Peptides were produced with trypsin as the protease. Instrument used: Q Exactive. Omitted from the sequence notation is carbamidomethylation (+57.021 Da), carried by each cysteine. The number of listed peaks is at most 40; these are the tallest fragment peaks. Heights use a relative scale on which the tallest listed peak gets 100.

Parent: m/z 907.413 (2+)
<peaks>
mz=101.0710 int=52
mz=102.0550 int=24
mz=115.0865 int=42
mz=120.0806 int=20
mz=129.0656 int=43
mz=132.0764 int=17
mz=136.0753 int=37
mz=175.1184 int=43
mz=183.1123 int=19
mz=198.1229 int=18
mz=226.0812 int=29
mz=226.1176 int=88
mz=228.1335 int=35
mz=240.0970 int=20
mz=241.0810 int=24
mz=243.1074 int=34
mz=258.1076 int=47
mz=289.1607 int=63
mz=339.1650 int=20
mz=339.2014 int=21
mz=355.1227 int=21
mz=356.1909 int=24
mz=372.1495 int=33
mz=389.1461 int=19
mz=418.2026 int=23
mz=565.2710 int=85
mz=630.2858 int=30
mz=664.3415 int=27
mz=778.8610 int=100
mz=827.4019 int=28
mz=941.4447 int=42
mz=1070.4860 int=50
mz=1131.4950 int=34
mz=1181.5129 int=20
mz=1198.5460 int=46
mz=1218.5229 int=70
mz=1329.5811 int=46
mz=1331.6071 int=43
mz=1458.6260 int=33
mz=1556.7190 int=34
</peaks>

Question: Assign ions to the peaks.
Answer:
Imm-Q	101.07
Imm-E	102.06
Imm-F	120.08
Imm-Y	136.08
y1	175.12
b2	228.13
internal QE-H2O	240.10
internal NQ	243.11
internal QE	258.11
y2	289.16
b3-NH3	339.17
b3	356.19
internal NQE	372.15
internal QEM	389.15
y3	418.20
y4	565.27
y5	664.34
y6	827.40
y7	941.44
y8	1070.49
y9-NH3	1181.51
y9	1198.55
y10	1329.58
y11	1458.63

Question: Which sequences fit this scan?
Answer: INQEMQENYVFENR
ID confidence: very high, 99%

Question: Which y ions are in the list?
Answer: y1, y2, y3, y4, y5, y6, y7, y8, y9, y10 and y11.